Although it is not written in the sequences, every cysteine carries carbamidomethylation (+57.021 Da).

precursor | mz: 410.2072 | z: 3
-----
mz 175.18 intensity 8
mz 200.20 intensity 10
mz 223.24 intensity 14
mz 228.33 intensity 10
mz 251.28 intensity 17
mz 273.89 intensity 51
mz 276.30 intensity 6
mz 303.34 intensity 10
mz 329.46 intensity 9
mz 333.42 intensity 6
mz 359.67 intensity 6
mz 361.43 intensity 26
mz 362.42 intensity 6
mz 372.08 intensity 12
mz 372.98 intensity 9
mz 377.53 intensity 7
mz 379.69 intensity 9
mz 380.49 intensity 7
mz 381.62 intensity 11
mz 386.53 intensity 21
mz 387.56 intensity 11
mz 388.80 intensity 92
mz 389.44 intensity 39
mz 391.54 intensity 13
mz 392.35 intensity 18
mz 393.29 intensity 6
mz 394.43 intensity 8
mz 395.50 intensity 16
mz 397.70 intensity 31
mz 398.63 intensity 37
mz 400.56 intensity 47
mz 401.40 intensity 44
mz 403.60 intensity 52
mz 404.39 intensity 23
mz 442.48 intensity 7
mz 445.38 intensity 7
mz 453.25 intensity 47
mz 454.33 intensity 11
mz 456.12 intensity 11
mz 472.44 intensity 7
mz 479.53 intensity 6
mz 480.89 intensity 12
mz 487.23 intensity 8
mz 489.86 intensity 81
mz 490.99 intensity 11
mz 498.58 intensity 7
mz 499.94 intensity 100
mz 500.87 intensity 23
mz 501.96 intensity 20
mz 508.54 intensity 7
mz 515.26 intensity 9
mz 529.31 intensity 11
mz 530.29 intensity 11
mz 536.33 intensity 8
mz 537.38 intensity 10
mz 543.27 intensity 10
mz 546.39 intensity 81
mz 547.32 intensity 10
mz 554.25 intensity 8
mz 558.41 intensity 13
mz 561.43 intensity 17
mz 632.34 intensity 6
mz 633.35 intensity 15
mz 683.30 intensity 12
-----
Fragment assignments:
- y1, 175.18
- a2, 223.24
- b2, 251.28
- y4^2+, 273.89
- y2, 361.43
- y2 13C, 362.42
- y6^2+, 388.80
- b4, 453.25
- b4 13C, 454.33
- y3-NH3, 472.44
- y8^2+, 489.86
- b5-H2O, 536.33
- y4, 546.39
- y4 13C, 547.32
- b5, 554.25
- b6, 683.30
Match: HISDTEGKWR
Estimated confidence: 99%
Mods: none
Formula: C53H81N17O17
Bond coverage: 6 of 9
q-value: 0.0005
Precursor neutral mass: 1227.600 Da
Order not fixed by the main ion series: H1-I2, S3-D4, G7-K8

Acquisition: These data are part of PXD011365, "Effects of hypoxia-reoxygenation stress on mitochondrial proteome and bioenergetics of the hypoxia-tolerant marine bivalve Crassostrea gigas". The sample under study is from Magallana gigas. Sample details: material: gill mitochondria; extract: phosphoprotein-enriched mitochondrial proteins. The digesting enzyme was trypsin. MS2 resolution: low (0.5 m/z tolerance).